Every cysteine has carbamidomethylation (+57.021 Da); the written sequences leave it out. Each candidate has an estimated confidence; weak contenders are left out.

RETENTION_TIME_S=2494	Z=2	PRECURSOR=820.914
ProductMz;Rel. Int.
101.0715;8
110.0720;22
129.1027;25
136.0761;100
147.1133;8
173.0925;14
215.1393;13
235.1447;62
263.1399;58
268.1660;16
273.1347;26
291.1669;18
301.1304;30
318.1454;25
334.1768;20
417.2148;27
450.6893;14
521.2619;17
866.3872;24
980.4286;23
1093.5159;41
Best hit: VYATILNSGTNTDGSK
How sure: 90%
Molecular formula: C69H113N19O27
Monoisotopic mass: 1639.8053 Da
Intensity explained: 73%
Protein: Fatty acid synthase (FASN, F7DDN1)
Position in protein: 320-335
Protein's organism: Equus caballus
Measured neutral mass: 1639.813 Da
Peak labels: 136.0761 -> Y immonium, 235.1447 -> a2, 263.1399 -> b2, 1093.5159 -> y11, 417.2148 -> b4-H2O, 129.1027 -> y1-H2O, 866.3872 -> y9, 980.4286 -> y10, 334.1768 -> b3, 291.1669 -> y3, 173.0925 -> internal-AT, 215.1393 -> internal-TI, 147.1133 -> y1

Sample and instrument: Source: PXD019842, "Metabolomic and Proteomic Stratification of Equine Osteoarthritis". Source species: Equus caballus. The sample: material: synovial fluid; extract: ProteoMiner depleted. Digested with trypsin. The spectra were recorded on Q Exactive.